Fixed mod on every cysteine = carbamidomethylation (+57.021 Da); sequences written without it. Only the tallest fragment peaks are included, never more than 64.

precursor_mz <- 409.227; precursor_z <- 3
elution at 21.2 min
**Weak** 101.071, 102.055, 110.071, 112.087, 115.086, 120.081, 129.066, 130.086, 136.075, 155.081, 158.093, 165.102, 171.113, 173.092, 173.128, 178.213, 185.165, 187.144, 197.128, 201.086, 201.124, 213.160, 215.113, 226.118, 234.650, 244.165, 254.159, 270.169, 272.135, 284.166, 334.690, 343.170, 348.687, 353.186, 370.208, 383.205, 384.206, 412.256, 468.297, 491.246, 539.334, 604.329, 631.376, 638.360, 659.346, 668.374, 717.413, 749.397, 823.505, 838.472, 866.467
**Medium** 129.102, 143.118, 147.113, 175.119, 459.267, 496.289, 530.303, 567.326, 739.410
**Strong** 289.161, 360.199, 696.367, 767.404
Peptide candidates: {"PRELAEAVAGGR": "99%"}
PTMs: none; Chemical formula: C51H88N18O17; Bond coverage: 9 of 11; Neutral mass: 1224.659 Da
Assignments:
int(AG-CO)	101.071
E immonium	102.055
R-NH3 immonium	112.087
int(AG)	129.066
int(AV-CO)	143.118
y1-NH3	158.093
int(AV)	171.113
int(AE-CO)	173.092
y1	175.119
int(AE)	201.086
y2-NH3	215.113
b2	254.159
y3-NH3	272.135
b5++	284.166
y3	289.161
y4-NH3	343.170
b6++	348.687
y4	360.199
b3	383.205
b7++	384.206
y5	459.267
a4	468.297
b4	496.289
y6	530.303
a5	539.334
b5	567.326
y7	659.346
a6	668.374
b6	696.367
a7	739.410
b7-H2O	749.397
b7	767.404
a8	838.472
b8	866.467

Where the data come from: Conditions of this sample: run type: standard; material: synthetic tryptic peptide pool. Fragmentation was carried out by HCD, with Orbitrap Fusion ETD as the instrument. Material: synthetic peptides.